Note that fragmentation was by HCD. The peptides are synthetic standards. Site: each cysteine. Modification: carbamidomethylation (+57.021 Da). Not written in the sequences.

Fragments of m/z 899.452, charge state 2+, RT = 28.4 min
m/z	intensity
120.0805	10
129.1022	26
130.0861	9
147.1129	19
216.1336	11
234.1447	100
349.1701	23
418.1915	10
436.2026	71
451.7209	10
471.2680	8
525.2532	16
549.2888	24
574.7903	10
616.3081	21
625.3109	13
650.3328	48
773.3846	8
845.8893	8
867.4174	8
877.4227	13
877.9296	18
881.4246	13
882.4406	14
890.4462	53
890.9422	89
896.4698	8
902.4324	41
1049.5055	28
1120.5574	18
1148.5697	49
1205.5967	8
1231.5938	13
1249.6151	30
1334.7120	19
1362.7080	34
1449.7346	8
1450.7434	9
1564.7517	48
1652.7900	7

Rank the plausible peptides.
{"RVSQTSNEFVTISDSK": "99%"}

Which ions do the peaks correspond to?
* 120.0805 = Imm-F
* 129.1022 = y1-H2O
* 130.0861 = y1-NH3
* 147.1129 = y1
* 216.1336 = y2-H2O
* 234.1447 = y2
* 349.1701 = y3
* 418.1915 = y4-H2O
* 436.2026 = y4
* 451.7209 = b8^2+
* 471.2680 = b4
* 525.2532 = b9^2+
* 549.2888 = y5
* 574.7903 = b10^2+
* 616.3081 = b11-H2O^2+
* 625.3109 = b11^2+
* 650.3328 = y6
* 773.3846 = b7
* 890.4462 = parent-H2O^2+
* 890.9422 = parent-NH3^2+
* 896.4698 = y8
* 902.4324 = b8
* 1049.5055 = b9
* 1148.5697 = b10
* 1231.5938 = b11-H2O
* 1249.6151 = b11
* 1334.7120 = a12
* 1362.7080 = b12
* 1449.7346 = b13
* 1450.7434 = b13 isotope
* 1564.7517 = b14

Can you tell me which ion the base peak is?
That peak, m/z 234.1447, is y2: the last 2 residues (SK), charge 1+.